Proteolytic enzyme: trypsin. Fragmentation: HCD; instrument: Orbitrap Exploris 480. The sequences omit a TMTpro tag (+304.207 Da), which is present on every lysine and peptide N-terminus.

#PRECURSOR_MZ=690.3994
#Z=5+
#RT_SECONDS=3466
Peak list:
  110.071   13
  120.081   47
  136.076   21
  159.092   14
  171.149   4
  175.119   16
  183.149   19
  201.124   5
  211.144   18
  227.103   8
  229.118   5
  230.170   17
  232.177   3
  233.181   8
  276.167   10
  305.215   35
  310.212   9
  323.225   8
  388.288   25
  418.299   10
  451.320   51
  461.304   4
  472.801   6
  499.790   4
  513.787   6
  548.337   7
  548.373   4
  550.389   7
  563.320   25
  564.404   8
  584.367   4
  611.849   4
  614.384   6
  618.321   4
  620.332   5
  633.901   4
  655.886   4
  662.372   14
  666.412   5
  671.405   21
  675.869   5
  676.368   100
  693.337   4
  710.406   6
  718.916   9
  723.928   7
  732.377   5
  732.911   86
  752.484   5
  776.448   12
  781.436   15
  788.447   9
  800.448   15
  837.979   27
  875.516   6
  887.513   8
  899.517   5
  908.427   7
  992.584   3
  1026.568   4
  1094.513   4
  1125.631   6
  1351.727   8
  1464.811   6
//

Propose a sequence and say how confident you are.
GHRIEEVPELPLVVEDKVEGYK
ID confidence: almost certain, 99%

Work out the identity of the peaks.
imm(H) at 110.071, imm(Y) at 136.076, int LP-CO at 183.149, int EV-CO at 201.124, int LP at 211.144, int PE at 227.103, int EV at 229.118, cleaved tag at 305.215, int PLV at 310.212, y1 at 451.320, b6^2 at 513.787, int DK at 548.337, b7^2 at 563.320, b8^2 at 611.849, y2 at 614.384, y6^2 at 666.412, y3 at 671.405, b9^2 at 676.368, y7^2 at 723.928, b10^2 at 732.911, int VEDK at 776.448, b11^2 at 781.436, y8^2 at 788.447, y4 at 800.448, b12^2 at 837.979, b13^2 at 887.513, y5 at 899.517, y12^2 at 992.584, b6 at 1026.568, b7 at 1125.631, b9 at 1351.727, b10 at 1464.811